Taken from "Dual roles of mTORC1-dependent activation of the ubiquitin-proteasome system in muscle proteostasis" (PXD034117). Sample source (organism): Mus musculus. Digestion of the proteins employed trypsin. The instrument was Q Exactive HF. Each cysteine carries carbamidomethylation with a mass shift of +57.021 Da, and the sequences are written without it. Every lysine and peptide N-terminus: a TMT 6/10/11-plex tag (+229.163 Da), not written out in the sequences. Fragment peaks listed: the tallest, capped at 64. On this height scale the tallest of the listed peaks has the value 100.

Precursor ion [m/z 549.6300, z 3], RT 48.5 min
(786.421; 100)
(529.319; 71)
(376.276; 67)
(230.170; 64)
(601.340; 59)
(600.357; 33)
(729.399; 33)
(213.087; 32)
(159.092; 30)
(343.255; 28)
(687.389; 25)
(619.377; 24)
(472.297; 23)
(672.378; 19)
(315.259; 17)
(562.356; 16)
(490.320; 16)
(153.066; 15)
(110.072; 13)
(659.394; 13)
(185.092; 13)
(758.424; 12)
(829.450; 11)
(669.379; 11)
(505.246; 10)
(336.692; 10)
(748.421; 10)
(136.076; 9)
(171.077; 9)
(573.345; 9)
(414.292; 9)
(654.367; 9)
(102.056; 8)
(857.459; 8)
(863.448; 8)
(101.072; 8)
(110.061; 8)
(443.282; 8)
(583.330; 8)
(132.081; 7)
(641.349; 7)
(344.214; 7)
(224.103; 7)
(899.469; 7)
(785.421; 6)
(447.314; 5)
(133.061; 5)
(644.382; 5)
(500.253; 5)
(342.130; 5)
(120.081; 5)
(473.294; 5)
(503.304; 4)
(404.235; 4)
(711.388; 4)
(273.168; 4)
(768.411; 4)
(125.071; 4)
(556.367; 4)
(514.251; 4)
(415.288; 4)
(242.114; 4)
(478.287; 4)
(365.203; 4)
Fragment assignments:
529.32 → b3
376.28 → y1
230.17 → cleaved tag
600.36 → b4
159.09 → imm. W
343.26 → b1
687.39 → b5
619.38 → y3
315.26 → a1
562.36 → y2
659.39 → a5
669.38 → b5-H2O
748.42 → y4
414.29 → b2
102.06 → imm. E
863.45 → y5
899.47 → b7
342.13 → int. PDE
273.17 → y2-NH3^2
Possible identities: {"IADASPDEGWK": "probable, 90%"}
Modifications: only the fixed ones | Calculated mass: 1645.8717 Da | Intensity explained: 45% | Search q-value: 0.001 | Species: Mus musculus | Neutral mass: 1645.868 Da | Order not fixed by the main ion series: none